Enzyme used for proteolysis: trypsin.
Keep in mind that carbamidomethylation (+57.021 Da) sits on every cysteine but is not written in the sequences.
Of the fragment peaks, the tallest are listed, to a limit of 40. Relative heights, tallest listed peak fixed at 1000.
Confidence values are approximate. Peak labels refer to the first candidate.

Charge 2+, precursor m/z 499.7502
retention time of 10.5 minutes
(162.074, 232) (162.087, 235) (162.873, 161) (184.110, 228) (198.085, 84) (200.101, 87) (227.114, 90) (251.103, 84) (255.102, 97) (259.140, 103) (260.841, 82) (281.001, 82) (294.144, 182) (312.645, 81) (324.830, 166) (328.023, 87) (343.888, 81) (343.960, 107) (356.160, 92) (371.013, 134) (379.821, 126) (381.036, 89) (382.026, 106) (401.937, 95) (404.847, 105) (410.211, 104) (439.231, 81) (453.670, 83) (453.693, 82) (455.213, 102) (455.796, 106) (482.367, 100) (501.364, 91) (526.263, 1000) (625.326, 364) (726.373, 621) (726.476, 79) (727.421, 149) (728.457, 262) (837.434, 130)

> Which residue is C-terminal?
That is arginine (R).

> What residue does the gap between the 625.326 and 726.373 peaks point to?
For a gap of 101.047, the match is threonine (T), with residue mass 101.048.

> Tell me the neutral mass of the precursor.
997.486 Da = 2 × (m/z − 1.00728).

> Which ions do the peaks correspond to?
439.231 is y3 | 526.263 is y4 | 625.326 is y5 | 726.373 is y6 | 259.140 is y2-NH3 | 837.434 is y7-NH3 | 255.102 is b3-H2O | 356.160 is b4-H2O | 455.213 is b5-H2O | 251.103 is SY internal

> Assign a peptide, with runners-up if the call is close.
* GSQTVSYTR, very high, 99%

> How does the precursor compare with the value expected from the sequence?
The error is +3.0 ppm, given a calculated m/z of 499.7487.

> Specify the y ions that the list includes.
y3, y4, y5 and y6.

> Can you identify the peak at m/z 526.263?
m/z 526.263 is labelled y4, which refers to the last 4 residues (SYTR), charge 1+.

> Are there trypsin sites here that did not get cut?
There are none.